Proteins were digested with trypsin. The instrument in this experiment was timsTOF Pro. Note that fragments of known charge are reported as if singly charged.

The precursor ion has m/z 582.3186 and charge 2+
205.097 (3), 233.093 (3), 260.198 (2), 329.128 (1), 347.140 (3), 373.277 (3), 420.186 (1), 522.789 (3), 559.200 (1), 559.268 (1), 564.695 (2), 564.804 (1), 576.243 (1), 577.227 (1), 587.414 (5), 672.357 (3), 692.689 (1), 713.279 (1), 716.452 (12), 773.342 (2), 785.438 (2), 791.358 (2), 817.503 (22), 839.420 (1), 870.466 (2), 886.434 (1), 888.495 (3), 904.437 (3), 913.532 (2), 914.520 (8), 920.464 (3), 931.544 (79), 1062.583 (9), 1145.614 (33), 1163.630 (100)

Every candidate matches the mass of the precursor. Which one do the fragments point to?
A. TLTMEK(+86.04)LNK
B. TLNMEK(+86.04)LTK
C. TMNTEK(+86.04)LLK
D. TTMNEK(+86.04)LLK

C

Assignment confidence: strong
Explained peaks: 260.20 [y2] | 373.28 [y3] | 587.41 [y4] | 716.45 [y5] | 817.50 [y6] | 931.54 [y7] | 1062.58 [y8] | 233.09 [b2] | 347.14 [b3] | 577.23 [b5] | 791.36 [b6] | 904.44 [b7] | 913.53 [y7-H2O] | 914.52 [y7-NH3] | 522.79 [y8-H2O^2+] | 329.13 [b3-H2O] | 773.34 [b6-H2O] | 886.43 [b7-H2O] | 205.10 [a2] | 1163.63 [prec] | 559.27 [internal-NTEK(+86.04)]